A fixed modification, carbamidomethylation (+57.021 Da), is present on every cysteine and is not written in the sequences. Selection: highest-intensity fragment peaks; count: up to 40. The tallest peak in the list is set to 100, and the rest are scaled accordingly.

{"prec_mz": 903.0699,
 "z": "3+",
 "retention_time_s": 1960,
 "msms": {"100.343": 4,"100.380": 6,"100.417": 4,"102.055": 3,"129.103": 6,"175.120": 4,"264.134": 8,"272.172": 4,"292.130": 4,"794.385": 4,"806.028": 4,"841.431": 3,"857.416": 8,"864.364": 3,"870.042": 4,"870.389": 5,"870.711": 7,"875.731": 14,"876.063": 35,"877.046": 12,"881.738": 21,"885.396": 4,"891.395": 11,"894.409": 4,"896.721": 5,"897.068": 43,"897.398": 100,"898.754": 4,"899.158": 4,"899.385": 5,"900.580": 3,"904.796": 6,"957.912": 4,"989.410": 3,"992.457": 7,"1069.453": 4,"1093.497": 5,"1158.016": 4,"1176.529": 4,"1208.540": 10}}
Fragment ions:
y1 175.120
y6 794.385
y8 1069.453
y15++ 992.457
y17++ 1093.497
y18++ 1158.016
y19++ 1208.540
y19+++ 806.028
b2 292.130
y7-H2O 891.395
a2 264.134
p-CH4SO+++ 881.738
p-H2O+++ 897.068
p-NH3+++ 897.398
imm. E 102.055
Assignment: QYTESDKRTCLQQCDSM[Oxidation]KQER
P(correct): 0.90
Mods: oxidation on M17
Mass error: +3.1 ppm
Matched intensity: 59%
Backbone bonds with an ion: 7 of 20
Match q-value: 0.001
Neutral mass: 2706.188 Da
Residues the ladder does not order: Q1-Y2, S5-D6, K7-Q13, C14-D15, S16-E20

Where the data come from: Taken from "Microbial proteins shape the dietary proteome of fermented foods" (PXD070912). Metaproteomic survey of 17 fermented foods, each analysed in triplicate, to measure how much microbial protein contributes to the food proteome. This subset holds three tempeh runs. Recorded for this sample: material: tempeh; extract: SDS lysate, S-Trap tryptic peptides. Digested with trypsin. Measured on Orbitrap Exploris 480 (HCD).